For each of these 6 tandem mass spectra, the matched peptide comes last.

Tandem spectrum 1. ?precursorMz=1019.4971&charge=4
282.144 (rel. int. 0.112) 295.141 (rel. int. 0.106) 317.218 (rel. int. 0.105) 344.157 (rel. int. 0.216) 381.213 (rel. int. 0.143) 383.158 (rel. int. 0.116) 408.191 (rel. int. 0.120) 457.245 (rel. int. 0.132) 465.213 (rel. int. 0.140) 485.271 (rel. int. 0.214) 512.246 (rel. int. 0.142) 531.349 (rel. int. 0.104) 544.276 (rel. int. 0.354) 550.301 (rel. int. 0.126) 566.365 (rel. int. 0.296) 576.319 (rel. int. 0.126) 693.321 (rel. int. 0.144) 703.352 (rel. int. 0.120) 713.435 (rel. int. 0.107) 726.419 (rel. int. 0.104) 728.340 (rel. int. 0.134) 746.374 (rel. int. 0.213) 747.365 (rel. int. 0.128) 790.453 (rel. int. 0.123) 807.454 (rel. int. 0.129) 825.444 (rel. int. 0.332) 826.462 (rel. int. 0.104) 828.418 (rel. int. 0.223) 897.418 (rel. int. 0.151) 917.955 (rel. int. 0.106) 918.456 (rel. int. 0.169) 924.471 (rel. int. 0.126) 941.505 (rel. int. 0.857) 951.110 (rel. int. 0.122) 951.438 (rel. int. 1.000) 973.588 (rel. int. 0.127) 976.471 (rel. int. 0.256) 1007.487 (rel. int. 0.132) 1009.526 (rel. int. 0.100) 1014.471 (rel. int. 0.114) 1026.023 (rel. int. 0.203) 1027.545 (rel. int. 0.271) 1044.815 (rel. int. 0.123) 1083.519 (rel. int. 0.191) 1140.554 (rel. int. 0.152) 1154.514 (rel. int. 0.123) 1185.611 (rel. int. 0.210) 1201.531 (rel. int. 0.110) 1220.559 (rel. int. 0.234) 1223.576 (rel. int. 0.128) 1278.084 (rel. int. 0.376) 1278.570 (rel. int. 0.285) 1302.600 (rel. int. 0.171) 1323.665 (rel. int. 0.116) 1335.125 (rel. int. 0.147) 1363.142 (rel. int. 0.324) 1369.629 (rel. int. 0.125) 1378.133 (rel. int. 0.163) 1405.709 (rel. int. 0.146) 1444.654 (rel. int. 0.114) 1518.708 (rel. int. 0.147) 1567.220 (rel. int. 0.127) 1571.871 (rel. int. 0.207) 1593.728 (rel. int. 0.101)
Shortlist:
  SQQIKENIPFYGIDC[Carbamidomethyl]NDVGTNDMREQNVFETLIGK with an M+2 precursor | 99%
Matched peaks:
b8	941.505
y22++	1278.084
y24++	1363.142
y17++	976.471
y21++	1220.559
b7	828.418
b3	344.157
internal IKEN	485.271
b10	1185.611
y18++	1026.023
y19++	1083.519
b20++	1140.554
b15++	897.418
b12	1405.709
internal PFYGID	693.321
internal PFYG	465.213
b4	457.245
y7	807.454
b8-NH3	924.471
y27+++	1044.815
internal PFY	408.191
b12++	703.352
parent-H2O++++	1014.471
y25++	1444.654
y3	317.218
y5	531.349

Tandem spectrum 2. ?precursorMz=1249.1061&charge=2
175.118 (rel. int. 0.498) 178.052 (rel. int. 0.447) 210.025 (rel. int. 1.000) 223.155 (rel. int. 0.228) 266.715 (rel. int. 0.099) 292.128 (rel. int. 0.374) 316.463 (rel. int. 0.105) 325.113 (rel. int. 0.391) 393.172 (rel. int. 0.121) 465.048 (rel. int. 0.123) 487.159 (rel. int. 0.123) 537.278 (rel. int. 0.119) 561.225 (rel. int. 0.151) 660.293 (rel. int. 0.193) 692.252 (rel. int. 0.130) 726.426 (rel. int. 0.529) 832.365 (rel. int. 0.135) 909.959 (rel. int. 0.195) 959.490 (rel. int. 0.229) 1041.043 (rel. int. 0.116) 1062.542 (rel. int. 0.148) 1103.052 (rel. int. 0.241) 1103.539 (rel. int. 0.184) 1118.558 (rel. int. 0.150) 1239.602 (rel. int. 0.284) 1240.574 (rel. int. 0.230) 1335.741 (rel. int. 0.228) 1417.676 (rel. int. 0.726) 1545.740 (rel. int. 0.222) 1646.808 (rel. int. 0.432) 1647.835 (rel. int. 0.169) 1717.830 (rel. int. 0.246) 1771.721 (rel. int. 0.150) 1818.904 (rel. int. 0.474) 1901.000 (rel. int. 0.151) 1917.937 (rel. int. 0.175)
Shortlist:
  YQTADVTATKGNEFEDYFLKR with an M+1 precursor | 99%
Matched peaks:
y11	1417.676
y5	726.426
y1	175.118
y15	1818.904
y13	1646.808
b2	292.128
parent-H2O++	1239.602
y14	1717.830
y19++	1103.052
y16++	959.490
y12	1545.740
y15++	909.959
b6-H2O	660.293
y16	1917.937
b5-H2O	561.225
b11-H2O	1118.558
b8-H2O	832.365
b3	393.172

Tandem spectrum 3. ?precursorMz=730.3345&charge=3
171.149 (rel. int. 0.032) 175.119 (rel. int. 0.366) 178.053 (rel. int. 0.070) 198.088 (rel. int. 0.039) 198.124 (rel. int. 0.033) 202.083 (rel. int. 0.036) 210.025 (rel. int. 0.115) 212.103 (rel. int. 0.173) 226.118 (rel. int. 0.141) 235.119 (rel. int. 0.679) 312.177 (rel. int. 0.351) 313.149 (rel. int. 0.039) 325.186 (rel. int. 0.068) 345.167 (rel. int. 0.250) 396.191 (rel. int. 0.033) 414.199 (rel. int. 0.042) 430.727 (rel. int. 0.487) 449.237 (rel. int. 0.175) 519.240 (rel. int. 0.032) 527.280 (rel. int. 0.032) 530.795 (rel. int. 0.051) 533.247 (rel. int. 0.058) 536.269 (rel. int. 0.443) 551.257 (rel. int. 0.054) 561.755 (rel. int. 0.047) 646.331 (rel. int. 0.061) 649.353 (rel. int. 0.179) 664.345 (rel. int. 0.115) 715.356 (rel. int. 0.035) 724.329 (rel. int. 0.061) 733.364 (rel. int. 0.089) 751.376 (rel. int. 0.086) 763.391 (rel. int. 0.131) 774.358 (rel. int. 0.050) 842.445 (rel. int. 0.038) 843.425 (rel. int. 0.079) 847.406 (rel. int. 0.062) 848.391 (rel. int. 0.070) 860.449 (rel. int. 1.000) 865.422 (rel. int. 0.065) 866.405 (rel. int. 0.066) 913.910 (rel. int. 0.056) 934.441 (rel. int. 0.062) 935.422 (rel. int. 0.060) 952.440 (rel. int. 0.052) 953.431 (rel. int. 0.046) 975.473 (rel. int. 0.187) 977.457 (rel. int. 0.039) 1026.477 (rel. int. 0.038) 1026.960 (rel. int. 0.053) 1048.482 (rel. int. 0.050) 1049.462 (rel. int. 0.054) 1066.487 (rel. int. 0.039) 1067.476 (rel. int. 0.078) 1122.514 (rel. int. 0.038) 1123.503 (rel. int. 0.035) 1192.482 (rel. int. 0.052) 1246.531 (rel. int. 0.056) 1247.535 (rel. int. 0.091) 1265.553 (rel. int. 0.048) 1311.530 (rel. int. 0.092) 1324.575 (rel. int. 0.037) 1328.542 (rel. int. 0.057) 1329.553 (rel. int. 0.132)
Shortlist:
  HPQSTLSNSN[Deamidated]M[Oxidation]DPNLSHHR | 95%
Matched peaks:
y7	860.449
b2	235.119
y7++	430.727
y4	536.269
y1	175.119
y2	312.177
b3-H2O	345.167
y8	975.473
y5	649.353
y3	449.237
internal PN	212.103
internal PQ	226.118
b12	1329.553
y6	763.391
b6	664.345
b12-H2O	1311.530
b7-H2O	733.364
b7	751.376
y7-NH3	843.425
b10	1067.476
b8-NH3	848.391
y5++	325.186
b8	865.422
b8-H2O	847.406
b9-H2O	934.441
b6-H2O	646.331
parent-H2O+++	724.329
b9-NH3	935.422
b5-H2O	533.247
y16++	913.910
b5	551.257
b10-H2O	1049.462
b9	952.440
y9++	561.755
internal PQST	414.199
internal PQS	313.149
y7-H2O	842.445
y9	1122.514
y18++	1026.477
y11	1324.575
internal SN	202.083
internal PQ-CO	198.124
y4-NH3	519.240
internal PQSTL	527.280

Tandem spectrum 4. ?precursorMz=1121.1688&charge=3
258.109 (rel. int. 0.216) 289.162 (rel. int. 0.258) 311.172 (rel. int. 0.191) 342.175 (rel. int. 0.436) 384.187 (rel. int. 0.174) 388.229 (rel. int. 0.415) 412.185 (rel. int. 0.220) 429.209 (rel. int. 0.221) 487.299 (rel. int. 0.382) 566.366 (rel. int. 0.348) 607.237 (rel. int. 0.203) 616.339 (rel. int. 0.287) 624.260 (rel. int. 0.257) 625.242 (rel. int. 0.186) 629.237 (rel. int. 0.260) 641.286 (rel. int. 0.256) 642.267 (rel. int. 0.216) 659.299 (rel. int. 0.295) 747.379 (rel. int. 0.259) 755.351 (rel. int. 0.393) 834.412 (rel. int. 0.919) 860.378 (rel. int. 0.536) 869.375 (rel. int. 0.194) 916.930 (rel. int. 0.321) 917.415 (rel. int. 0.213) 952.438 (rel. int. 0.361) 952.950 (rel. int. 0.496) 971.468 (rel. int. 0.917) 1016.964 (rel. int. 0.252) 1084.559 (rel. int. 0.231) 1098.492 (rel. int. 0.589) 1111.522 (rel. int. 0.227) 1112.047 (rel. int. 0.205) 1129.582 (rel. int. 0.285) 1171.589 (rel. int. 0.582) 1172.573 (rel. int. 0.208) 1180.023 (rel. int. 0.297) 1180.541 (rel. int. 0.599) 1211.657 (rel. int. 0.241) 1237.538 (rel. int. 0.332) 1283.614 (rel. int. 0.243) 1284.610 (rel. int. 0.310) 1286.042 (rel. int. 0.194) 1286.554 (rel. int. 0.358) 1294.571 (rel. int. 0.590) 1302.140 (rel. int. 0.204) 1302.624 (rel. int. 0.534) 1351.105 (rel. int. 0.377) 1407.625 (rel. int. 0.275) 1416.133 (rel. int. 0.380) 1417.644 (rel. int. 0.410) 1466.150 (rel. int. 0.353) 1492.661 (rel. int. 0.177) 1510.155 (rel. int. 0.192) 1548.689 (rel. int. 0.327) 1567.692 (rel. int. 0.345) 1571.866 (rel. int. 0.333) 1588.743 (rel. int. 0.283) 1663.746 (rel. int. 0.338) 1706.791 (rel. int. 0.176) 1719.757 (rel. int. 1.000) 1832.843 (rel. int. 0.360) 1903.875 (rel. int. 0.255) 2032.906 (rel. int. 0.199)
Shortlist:
  LNNSTEINDYYEALGNMDMSLHSMEVVNR with an M+2 precursor | 95%
Matched peaks:
y15	1719.757
y7	834.412
y8	971.468
y22++	1294.571
y19++	1098.492
y10	1171.589
y15++	860.378
y11	1302.624
b3	342.175
y3	388.229
y12	1417.644
b7-NH3	755.351
y4	487.299
y23++	1351.105
y17++	952.438
y16	1832.843
y22-NH3++ 13C	1286.554
y25++	1466.150
y21++	1237.538
y13	1548.689
y16++	916.930
y11-H2O	1284.610
y20++	1180.023
b6	659.299
y5	616.339
y6	747.379
y2	289.162
b6-H2O	641.286
y17	1903.875
y18++	1016.964
y9	1084.559
b4	429.209
b4-NH3	412.185
b6-NH3	642.267
y18	2032.906
y22-NH3++	1286.042

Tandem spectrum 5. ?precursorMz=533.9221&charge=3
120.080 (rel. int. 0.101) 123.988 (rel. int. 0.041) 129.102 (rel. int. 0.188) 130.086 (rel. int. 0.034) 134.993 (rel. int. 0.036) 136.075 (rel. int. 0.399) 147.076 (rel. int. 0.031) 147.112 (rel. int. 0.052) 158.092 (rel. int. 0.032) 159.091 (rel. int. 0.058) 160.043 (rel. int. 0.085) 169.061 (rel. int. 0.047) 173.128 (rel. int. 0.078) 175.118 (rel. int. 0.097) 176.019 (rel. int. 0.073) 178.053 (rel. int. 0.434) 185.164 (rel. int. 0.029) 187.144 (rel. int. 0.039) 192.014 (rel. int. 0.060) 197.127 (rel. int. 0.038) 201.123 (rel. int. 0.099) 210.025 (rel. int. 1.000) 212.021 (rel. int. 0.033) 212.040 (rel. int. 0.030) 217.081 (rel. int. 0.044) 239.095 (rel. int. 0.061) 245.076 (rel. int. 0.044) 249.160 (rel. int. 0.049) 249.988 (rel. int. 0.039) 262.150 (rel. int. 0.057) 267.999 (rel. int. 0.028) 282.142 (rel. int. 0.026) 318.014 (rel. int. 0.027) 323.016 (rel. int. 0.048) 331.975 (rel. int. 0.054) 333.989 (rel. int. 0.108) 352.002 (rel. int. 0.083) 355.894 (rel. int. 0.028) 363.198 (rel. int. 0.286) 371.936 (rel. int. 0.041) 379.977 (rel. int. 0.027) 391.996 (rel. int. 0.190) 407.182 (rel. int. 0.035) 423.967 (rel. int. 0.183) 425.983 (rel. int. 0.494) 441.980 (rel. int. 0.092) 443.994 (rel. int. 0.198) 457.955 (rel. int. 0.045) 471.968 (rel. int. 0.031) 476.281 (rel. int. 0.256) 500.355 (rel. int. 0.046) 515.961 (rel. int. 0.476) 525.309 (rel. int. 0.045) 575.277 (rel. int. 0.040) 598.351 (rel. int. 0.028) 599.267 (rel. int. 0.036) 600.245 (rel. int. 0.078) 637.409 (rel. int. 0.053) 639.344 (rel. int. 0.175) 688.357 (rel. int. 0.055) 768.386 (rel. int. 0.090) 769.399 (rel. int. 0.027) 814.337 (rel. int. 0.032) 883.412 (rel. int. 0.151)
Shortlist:
  QMKNDVDEYLTSR with an M+1 precursor | 99%
Matched peaks:
immonium Y	136.075
y3	363.198
y4	476.281
y5	639.344
y7	883.412
y1	175.118
y6	768.386
b5-NH3	600.245
y2	262.150
b7-H2O++	407.182
b7-NH3	814.337
y1-NH3	158.092

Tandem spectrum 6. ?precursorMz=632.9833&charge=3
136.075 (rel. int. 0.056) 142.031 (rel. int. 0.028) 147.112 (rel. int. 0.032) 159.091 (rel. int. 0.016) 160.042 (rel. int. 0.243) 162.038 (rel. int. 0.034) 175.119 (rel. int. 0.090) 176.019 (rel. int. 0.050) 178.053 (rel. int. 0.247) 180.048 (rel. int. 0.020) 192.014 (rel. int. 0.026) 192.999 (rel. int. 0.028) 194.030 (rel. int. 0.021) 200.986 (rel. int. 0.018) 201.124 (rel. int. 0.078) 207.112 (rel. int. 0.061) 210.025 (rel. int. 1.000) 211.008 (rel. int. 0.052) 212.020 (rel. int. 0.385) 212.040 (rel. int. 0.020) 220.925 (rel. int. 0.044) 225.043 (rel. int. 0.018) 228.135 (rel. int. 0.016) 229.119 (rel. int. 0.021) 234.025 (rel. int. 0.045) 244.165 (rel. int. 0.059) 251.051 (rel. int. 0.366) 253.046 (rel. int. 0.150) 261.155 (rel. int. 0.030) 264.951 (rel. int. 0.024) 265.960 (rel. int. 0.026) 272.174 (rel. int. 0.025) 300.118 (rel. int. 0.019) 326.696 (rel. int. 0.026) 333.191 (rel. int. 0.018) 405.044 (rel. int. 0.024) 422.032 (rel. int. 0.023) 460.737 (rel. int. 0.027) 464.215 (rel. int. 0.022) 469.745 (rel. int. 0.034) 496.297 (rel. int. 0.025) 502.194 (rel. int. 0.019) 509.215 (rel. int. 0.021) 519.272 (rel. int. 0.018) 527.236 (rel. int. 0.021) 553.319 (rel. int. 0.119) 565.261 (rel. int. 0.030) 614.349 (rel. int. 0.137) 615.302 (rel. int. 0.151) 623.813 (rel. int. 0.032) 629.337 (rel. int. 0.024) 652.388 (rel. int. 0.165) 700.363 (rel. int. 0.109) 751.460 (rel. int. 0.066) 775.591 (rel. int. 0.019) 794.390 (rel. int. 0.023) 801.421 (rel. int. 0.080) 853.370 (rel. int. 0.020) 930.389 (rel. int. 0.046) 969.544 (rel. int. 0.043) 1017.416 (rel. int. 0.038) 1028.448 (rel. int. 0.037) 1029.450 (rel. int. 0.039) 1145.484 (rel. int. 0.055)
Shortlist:
  DLSRGDGNDSQVVGHIAR with an M+1 precursor | 90%
Matched peaks:
y6	652.388
y5	553.319
y1	175.119
a2	201.124
y7	751.460
b11	1145.484
b9	930.389
b10	1017.416
y6++	326.696
y4	496.297
b10++	509.215
b2	229.119

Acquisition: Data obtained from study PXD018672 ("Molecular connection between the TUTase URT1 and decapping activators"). This one is from Arabidopsis thaliana. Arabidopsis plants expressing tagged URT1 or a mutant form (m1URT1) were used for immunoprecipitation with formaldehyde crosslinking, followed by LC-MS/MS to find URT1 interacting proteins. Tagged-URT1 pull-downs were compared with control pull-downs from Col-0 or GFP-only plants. Enzyme: trypsin.